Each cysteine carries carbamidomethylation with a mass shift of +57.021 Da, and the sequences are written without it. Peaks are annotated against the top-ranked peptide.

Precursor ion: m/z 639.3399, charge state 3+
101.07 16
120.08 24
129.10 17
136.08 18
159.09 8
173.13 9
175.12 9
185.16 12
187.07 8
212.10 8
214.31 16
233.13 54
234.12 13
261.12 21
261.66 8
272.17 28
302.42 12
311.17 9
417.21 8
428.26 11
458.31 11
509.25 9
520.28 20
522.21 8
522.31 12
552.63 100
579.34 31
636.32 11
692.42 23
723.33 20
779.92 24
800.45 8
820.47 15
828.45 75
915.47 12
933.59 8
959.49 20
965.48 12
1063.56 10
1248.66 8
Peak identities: y15^3 at 552.63 | y15^2 at 828.45 | a2 at 233.13 | y5 at 579.34 | y2 at 272.17 | y14^2 at 779.92 | y6 at 692.42 | b2 at 261.12 | y14^3 at 520.28 | Y immonium at 136.08 | Q immonium at 101.07 | y7 at 820.47 | y4 at 522.31 | y1 at 175.12 | int(PNV) at 311.17 | int(GE) at 187.07 | int(PN) at 212.10 | y11 at 1248.66 | y4^2 at 261.66
Best match: PYPPNVGEEIQIGHIPR (confidence 99%)
Modifications: none | Share of listed intensity explained: 65% | Bond coverage: 9 of 16 | Protein match: Fibronectin (FN1, P02751) | Organism: Homo sapiens | Residues the ladder does not order: P1-Y2, P4-V6, G7-I10, H14-I15

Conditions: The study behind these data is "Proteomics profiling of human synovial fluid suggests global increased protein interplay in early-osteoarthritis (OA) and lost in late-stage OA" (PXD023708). The sample originates from Homo sapiens. Sample details: material: synovial fluid; clinical group: knee osteoarthritis. Cleavage enzyme: trypsin. Fragmentation by HCD; spectra measured on Q Exactive HF-X.